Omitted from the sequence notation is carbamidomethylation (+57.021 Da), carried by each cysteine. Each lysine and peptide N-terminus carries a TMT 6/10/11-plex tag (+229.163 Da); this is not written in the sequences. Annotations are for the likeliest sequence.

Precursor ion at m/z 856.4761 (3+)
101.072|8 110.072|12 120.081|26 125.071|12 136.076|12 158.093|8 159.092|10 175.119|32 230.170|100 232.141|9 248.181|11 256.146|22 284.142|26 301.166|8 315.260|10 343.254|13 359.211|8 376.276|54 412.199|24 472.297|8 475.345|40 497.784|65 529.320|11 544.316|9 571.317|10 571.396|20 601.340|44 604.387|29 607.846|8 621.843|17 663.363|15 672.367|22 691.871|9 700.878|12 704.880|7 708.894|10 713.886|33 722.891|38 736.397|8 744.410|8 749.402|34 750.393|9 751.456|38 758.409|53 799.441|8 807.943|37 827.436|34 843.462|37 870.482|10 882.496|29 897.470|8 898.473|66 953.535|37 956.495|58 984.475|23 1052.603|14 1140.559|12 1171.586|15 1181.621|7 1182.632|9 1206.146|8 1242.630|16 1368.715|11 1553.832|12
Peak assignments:
376.276	y1
475.345	y2
604.387	y3
751.456	y4
882.496	y5
953.535	y6
1052.603	y7
497.784	b4++
571.317	b5++
621.843	b6++
672.367	b7++
722.891	b8++
758.409	b9++
807.943	b10++
843.462	b11++
749.402	b9-H2O++
120.081	immonium F
136.076	immonium Y
230.170	tag ion
Candidate: YKEDFTTTAVAMFEVK 0.99
Elemental formula: C110[13C]12H190N21[15N]3O33S
Share of listed intensity explained: 49%
Bond coverage: 12 of 15
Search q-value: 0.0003
Protein: Anaphylatoxin-like domain-containing protein (A0ABI7X0R5)
Location: 241-256
Observed mass: 2566.406 Da
Order taken from the database: Y1-D4

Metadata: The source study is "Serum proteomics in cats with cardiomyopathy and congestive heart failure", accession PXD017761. The sample material stems from Felis catus. The sample: material: serum. Protein cleavage by trypsin. MS/MS acquired on Q Exactive.